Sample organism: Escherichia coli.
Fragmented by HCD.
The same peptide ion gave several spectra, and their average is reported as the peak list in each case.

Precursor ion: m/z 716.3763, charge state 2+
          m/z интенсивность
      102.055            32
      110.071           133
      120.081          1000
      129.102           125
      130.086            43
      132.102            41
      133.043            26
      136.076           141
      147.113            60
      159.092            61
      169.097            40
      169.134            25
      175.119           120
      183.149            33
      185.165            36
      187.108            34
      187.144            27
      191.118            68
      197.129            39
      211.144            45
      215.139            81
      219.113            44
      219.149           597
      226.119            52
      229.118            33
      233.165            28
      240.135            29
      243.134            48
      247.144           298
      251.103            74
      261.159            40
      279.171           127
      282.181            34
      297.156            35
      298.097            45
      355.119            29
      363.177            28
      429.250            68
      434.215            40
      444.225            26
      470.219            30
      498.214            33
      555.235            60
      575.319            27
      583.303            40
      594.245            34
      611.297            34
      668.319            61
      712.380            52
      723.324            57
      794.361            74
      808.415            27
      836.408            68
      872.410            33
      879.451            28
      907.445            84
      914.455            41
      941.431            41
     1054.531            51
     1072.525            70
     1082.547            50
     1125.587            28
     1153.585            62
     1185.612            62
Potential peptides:
1. FVISLC[Carbamidomethyl]HGPAAFL [99%]
Elemental formula: C68H102N16O16S | Calculated monoisotopic mass: 1430.7380 Da | Matched intensity: 63% | Source protein: Protein/nucleic acid deglycase 1 (hchA, P31658) | Residues: 180-192 | Order not fixed by the main ion series: F1-V2, S4-L5, P9-A10
What each peak is:
- y1, 132.102
- y2, 279.171
- y6, 575.319
- y7, 712.380
- y8, 872.410
- y10, 1072.525
- y11, 1185.612
- b2, 247.144
- b8, 914.455
- b10, 1082.547
- b11, 1153.585
- y2-H2O, 261.159
- b4-H2O, 429.250
- a2, 219.149
- a11, 1125.587
- internal PA, 169.097
- internal AF-CO, 191.118
- internal AF, 219.113
- internal GPA, 226.119
- internal PAA, 240.135
- internal GPAA, 297.156
- internal C[Carbamidomethyl]H, 298.097
- internal C[Carbamidomethyl]HG, 355.119
- internal HGPA, 363.177
- internal SLC[Carbamidomethyl]H, 498.214
- H immonium, 110.071
- F immonium, 120.081
- C(cam) immonium, 133.043